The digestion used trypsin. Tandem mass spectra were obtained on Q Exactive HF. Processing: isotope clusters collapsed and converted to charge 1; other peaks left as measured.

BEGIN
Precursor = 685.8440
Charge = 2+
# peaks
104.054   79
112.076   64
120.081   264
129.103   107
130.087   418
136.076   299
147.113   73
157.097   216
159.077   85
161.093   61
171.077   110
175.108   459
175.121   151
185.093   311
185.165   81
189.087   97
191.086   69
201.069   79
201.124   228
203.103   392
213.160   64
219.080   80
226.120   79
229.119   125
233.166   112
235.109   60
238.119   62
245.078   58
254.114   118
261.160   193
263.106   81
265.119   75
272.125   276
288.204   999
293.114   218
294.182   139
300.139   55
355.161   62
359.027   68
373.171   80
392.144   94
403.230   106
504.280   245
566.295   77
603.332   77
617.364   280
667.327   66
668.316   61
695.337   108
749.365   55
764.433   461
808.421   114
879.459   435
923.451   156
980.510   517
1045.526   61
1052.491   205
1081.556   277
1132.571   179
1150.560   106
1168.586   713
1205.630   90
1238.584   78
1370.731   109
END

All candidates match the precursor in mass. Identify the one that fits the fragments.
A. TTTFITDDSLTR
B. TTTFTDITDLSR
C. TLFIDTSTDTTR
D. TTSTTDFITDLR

Option D: TTSTTDFITDLR.

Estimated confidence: firm, 99%
Interpreted peaks:
  175.12 y1 +R
  288.20 y2 +L
  403.23 y3 +D
  504.28 y4 +T
  617.36 y5 +I
  764.43 y6 +F
  879.46 y7 +D
  980.51 y8 +T
  1081.56 y9 +T
  1168.59 y10 +S
  203.10 b2 +TT
  185.09 b2-H2O
  272.13 b3-H2O
  373.17 b4-H2O
  175.11 a2
  161.09 int(TS-CO)
  171.08 int(TS-H2O)
  189.09 int(TS)
  201.12 int(DL-CO)
  229.12 int(DL)
  233.17 int(FI-CO)
  235.11 int(DF-CO)
  261.16 int(FI)
  263.11 int(DF)
  120.08 immonium F